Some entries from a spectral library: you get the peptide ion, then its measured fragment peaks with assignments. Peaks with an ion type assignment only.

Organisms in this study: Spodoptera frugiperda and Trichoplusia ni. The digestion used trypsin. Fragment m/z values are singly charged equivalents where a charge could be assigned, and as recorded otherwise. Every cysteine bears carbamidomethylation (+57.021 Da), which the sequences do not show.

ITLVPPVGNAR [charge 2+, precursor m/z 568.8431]
175.119|6 <y_1>
187.144|7 <a_2>
197.128|24 <b_2-H2O>
215.139|14 <b_2>
310.212|39 <b_3-H2O>
613.341|25 <y_6>
693.369|8 <y_7-NH3>
710.393|100 <y_7>
809.462|6 <y_8>
922.550|5 <y_9>
Certainty: 99%

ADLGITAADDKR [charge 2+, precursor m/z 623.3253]
143.118|9 <int. LG-CO>
158.092|8 <y_1-NH3>
159.076|10 <a_2>
171.113|10 <int. LG>
175.119|53 <y_1>
187.071|11 <b_2>
286.140|13 <int. DLG>
300.156|8 <b_3>
303.214|75 <y_2>
357.177|33 <b_4>
418.241|14 <y_3>
604.308|21 <y_5>
675.342|33 <y_6>
776.389|100 <y_7>
889.474|14 <y_8>
946.495|39 <y_9>
1059.585|8 <y_10>
Certainty: 99%

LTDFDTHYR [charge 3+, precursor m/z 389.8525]
110.072|23 <imm. H>
120.081|90 <imm. F>
136.076|18 <imm. Y>
158.092|7 <y_1-NH3>
175.119|59 <y_1>
187.144|24 <a_2>
189.087|24 <int. TD-CO>
199.071|11 <int. TD-H2O>
215.139|8 <b_2>
217.082|29 <int. TD>
235.108|68 <int. DF-CO>
238.124|20 <y_3++>
239.114|10 <int. TH>
263.103|18 <int. DF>
338.182|46 <y_2>
475.241|31 <y_3>
576.289|100 <y_4>
673.305|13 <y_5-H2O>
674.291|8 <y_5-NH3>
691.315|70 <y_5>
820.373|10 <y_6-H2O>
838.384|56 <y_6>
953.408|19 <y_7>
Certainty: 99%